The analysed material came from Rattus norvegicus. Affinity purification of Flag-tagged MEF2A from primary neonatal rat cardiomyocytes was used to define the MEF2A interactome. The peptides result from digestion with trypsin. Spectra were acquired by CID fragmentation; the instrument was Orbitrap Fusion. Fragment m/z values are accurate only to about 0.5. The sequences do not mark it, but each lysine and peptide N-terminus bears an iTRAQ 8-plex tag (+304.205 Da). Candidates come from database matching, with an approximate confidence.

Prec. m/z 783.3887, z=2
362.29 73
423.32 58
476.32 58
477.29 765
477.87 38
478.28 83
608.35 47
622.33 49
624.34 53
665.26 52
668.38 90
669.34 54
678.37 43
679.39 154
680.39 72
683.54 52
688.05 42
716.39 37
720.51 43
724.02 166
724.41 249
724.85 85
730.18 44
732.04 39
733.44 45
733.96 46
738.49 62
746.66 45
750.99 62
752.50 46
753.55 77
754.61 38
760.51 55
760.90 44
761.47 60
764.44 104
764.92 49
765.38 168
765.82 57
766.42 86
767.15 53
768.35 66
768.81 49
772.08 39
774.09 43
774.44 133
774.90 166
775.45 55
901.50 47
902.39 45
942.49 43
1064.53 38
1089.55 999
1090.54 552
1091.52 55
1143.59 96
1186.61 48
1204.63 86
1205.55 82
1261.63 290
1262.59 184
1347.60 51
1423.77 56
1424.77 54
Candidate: GN[Deamidated]FNYIEFTR 98%
Formula: C65[13C]7H104N17[15N]O21 | Monoisotopic mass: 1564.7829 Da | Intensity explained: 46% | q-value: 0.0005
Annotated peaks:
- 1089.55: y8
- 477.29: b2
- 1090.54: y8 13C
- 774.44: parent-H2O++
- 1143.59: b7
- 1204.63: y9
- 1205.55: y9 13C
- 362.29: b1
- 738.49: b4
- 423.32: y3
- 624.34: b3
- 1186.61: y9-H2O
- 901.50: b5
- 720.51: b4-H2O
- 942.49: y7